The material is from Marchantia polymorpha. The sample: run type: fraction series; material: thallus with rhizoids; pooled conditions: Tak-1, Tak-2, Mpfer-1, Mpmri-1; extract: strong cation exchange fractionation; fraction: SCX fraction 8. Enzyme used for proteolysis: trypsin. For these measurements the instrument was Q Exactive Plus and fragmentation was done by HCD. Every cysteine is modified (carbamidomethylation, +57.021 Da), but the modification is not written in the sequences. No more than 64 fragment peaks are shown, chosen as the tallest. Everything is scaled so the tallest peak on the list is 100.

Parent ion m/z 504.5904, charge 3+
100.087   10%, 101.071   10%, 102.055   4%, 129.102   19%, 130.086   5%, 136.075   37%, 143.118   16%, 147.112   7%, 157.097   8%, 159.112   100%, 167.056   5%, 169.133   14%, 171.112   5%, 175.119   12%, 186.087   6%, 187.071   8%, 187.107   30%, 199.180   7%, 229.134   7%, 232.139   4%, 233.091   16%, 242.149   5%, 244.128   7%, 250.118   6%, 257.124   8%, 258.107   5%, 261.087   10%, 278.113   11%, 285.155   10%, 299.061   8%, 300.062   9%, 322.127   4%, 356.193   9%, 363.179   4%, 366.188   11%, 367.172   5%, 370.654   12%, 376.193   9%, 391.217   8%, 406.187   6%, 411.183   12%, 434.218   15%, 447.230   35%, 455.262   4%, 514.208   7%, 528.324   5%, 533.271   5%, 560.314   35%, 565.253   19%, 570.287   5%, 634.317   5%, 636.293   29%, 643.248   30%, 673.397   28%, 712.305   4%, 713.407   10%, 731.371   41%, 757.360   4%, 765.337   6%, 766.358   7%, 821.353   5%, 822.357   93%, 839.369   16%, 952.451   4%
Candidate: SHAAM[Oxidation]EPVIIASNR
Conf.: 99%
PTMs: oxidation on M5
Theoretical neutral mass: 1510.7562 Da
Precursor error: -4.5 ppm
Share of listed intensity explained: 25%
Bond coverage: 9 of 13
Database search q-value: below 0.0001
Order not fixed by the main ion series: S1-A4, S12-N13
Annotated peaks: {"175.12": "y1", "376.19": "y3", "447.23": "y4", "560.31": "y5", "673.40": "y6", "367.17": "b4", "514.21": "b5", "643.25": "b6", "322.13": "b6²⁺", "370.65": "b7²⁺", "839.37": "b8", "952.45": "b9", "533.27": "b10²⁺", "821.35": "b8-H2O", "411.18": "b8-H2O²⁺", "102.06": "E immonium"}